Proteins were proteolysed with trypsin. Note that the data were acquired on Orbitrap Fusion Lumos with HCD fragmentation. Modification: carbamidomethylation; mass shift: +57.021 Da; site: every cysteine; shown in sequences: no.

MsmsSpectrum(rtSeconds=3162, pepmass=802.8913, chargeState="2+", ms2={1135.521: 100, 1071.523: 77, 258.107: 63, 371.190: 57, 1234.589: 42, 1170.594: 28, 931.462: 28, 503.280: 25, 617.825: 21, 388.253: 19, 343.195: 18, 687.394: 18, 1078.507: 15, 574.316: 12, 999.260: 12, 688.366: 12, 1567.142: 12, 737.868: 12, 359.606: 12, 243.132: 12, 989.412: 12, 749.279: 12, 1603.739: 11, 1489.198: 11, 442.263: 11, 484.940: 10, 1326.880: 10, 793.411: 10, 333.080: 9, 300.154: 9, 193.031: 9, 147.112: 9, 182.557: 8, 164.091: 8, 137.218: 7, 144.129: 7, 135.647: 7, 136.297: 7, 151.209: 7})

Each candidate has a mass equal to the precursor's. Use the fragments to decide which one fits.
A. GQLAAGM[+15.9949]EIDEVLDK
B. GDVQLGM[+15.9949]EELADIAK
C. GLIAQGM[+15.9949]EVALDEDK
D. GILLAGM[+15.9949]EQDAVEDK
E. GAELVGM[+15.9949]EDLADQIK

E: GAELVGM[+15.9949]EDLADQIK.

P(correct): 0.99
Assigned peaks:
147.112: y1
388.253: y3
503.280: y4
574.316: y5
687.394: y6
931.462: y8
1078.507: y9
1135.521: y10
1234.589: y11
258.107: b3
371.190: b4
1071.523: y10-CH4SO
1170.594: y11-CH4SO
343.195: a4
243.132: int EL
300.154: int DLA